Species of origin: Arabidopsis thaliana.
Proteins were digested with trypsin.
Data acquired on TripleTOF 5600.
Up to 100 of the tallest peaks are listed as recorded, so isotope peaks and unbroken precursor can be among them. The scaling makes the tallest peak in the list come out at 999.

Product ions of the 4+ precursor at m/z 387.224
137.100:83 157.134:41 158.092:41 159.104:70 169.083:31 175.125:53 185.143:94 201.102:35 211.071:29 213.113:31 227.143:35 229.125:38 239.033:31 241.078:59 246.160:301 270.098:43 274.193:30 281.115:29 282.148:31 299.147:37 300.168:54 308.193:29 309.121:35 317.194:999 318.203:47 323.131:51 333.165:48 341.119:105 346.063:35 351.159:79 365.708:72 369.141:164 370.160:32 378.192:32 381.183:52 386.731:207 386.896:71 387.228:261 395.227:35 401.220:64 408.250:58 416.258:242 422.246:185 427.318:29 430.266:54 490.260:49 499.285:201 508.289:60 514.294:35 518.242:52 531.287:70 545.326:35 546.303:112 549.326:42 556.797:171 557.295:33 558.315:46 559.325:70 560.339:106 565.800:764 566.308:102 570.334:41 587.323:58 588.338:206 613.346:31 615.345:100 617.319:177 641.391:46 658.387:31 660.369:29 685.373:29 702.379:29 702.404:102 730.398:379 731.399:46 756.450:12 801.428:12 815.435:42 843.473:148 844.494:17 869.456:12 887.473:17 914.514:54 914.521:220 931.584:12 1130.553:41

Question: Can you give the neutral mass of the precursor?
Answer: 1544.867 Da, the result of (m/z minus 1.00728) times 4.

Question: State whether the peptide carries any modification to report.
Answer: The answer is no.

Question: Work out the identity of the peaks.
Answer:
317.19 y(3)
565.80 b(11)^2+
730.40 b(7)
246.16 y(2)
416.26 y(4)
914.52 b(9)
499.29 b(10)-H2O^2+
422.25 b(8)^2+
617.32 b(6)
556.80 b(11)-H2O^2+
843.47 b(8)
702.40 a(7)
615.35 b(12)^2+
365.71 b(7)^2+
531.29 y(5)
508.29 b(10)^2+
300.17 y(3)-NH3
381.18 b(4)
518.24 b(5)
731.40 b(7) iso1
158.09 y(1)-NH3
557.30 b(11)-H2O^2+ iso1
685.37 y(7)-H2O

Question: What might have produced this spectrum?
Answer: SGVHHVLIATDVAAR (secure, 99%)

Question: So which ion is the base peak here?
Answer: m/z 317.194 is y(3): the last 3 residues (AAR), charge 1+.

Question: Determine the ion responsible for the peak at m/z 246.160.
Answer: The peak at m/z 246.160 is assigned to y(2), which represents the last 2 residues (AR), charge 1+.